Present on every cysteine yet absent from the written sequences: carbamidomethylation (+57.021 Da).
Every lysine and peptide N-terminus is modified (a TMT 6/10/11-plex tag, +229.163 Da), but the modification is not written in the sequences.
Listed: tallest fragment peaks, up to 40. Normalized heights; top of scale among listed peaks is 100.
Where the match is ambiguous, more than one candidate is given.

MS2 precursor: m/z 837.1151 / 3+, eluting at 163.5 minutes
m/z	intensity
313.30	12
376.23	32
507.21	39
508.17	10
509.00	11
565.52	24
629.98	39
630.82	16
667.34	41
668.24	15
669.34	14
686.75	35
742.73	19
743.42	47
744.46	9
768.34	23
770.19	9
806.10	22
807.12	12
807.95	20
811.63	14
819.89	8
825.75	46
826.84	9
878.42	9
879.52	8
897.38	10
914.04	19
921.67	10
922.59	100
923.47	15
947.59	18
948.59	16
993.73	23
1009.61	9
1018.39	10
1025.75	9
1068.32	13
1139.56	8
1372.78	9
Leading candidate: EVTEQSLLELLEQTCMK
Conf.: 0.90
PTMs: only the fixed ones | Elemental formula: C102[13C]8H187N23[15N]2O36S2 | Bonds covered: 8 of 16 | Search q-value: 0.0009 | Source protein: IQ calmodulin-binding motif protein (PAPYR_3315, A0ABQ8UPU4) | Taxon: Paratrimastix pyriformis | Observed mass: 2508.323 Da
Ion assignments:
313.30	12	unassigned
376.23	32	y1
507.21	39	y2
508.17	10	y2 isotope
509.00	11	unassigned
565.52	24	b8++
629.98	39	b9++
630.82	16	unassigned
667.34	41	y3
668.24	15	y3 isotope
669.34	14	unassigned
686.75	35	b10++
742.73	19	unassigned
743.42	47	b11++
744.46	9	unassigned
768.34	23	y4
770.19	9	unassigned
806.10	22	unassigned
807.12	12	unassigned
807.95	20	unassigned
811.63	14	unassigned
819.89	8	unassigned
825.75	46	unassigned
826.84	9	unassigned
878.42	9	y5-H2O
879.52	8	unassigned
897.38	10	unassigned
914.04	19	unassigned
921.67	10	unassigned
922.59	100	unassigned
923.47	15	unassigned
947.59	18	unassigned
948.59	16	unassigned
993.73	23	unassigned
1009.61	9	unassigned
1018.39	10	unassigned
1025.75	9	unassigned
1068.32	13	unassigned
1139.56	8	unassigned
1372.78	9	unassigned

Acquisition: Origin (species): Paratrimastix pyriformis. Sample conditions: material: cells; tmt channels: differential centrifugation subcellular fractions (LOPIT). Enzyme: trypsin. MS/MS on Orbitrap Fusion, fragmentation by CID. Fragments were measured at unit resolution, so match them within 0.5 m/z.